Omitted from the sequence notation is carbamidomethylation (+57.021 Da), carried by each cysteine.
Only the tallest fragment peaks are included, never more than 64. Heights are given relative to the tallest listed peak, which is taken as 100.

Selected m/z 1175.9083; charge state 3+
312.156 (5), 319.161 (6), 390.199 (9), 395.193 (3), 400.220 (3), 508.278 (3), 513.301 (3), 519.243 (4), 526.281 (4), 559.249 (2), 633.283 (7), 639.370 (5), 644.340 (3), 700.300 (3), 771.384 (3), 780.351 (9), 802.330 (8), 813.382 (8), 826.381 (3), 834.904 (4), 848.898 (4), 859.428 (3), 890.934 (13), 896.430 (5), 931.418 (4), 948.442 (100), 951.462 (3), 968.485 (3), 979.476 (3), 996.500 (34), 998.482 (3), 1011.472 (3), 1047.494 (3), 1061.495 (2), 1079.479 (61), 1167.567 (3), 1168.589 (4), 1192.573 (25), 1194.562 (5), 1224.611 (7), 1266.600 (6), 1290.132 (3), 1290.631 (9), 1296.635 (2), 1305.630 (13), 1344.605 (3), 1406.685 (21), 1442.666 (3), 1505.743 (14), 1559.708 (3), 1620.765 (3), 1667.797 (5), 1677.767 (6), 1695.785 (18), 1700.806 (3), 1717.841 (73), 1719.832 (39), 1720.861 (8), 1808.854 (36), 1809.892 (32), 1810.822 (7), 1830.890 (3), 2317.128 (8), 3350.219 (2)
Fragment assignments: 948.442: y9, 1717.841: y16, 1079.479: y10, 1808.854: b17, 996.500: b9, 1192.573: y11, 1406.685: y13, 1695.785: b16, 1505.743: y14, 1305.630: y12, 780.351: y7, 390.199: y4, 2317.128: b22-NH3, 633.283: y6, 319.161: y3, 1677.767: b16-H2O, 639.370: int(PDVTLI), 896.430: b17-NH3++, 312.156: int(PDV), 1667.797: a16, 931.418: y9-NH3, 526.281: int(PDVTL), 519.243: y5, 859.428: b8, 1700.806: y16-NH3, 400.220: b4, 513.301: b5, 1620.765: y15, 644.340: b6, 979.476: b9-NH3, 1167.567: b22++, 559.249: int(PAFNE)
Interpretation: KGDVLMTNHPSYGGTHLPDVTLIMPAFNEAGDK (prob. 99%)
Modifications: none | Calculated monoisotopic mass: 3524.7068 Da | Backbone bonds with an ion: 19 of 32 | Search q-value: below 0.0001 | Protein: 5-oxoprolinase (SMACR_03136, A0A8S8ZXX1) | Position in protein: 855-887 | Organism: Sordaria macrospora

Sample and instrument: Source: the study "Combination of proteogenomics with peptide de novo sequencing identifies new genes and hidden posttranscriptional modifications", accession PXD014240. Sample origin: Sordaria macrospora. Conditions of this sample: strain: R19027 (wild type); genotype: wild type; genome: PRJNA391581; material: mycelium; time: 7 days; medium: BMM liquid medium; method: trypsin digestion, pH 8. The peptides come from proteins digested with trypsin.